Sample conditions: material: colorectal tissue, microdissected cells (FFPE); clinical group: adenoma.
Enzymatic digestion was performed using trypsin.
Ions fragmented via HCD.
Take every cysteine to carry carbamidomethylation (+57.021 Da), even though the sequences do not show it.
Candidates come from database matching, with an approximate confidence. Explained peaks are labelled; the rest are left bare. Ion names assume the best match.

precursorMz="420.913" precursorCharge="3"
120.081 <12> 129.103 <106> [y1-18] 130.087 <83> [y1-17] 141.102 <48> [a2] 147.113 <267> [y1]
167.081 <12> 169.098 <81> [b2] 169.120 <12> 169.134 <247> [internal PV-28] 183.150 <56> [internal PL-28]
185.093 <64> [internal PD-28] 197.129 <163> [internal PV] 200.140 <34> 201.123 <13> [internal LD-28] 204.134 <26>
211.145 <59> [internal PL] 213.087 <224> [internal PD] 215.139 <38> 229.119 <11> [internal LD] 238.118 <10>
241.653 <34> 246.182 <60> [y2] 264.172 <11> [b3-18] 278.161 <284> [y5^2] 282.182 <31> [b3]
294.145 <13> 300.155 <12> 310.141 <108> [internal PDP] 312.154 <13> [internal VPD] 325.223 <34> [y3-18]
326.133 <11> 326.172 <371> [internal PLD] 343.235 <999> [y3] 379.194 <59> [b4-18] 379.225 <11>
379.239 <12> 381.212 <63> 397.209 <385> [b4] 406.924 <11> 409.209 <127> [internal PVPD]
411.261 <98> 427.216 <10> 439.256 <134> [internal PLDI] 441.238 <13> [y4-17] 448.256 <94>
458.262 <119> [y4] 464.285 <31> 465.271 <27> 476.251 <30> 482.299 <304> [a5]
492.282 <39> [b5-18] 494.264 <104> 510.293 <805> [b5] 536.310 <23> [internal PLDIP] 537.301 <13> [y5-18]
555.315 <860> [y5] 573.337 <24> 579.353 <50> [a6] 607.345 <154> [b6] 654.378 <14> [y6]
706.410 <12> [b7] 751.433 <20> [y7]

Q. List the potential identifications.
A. APLDIPVPDPVK
Est. probability: 99%
Alternative assignments: none close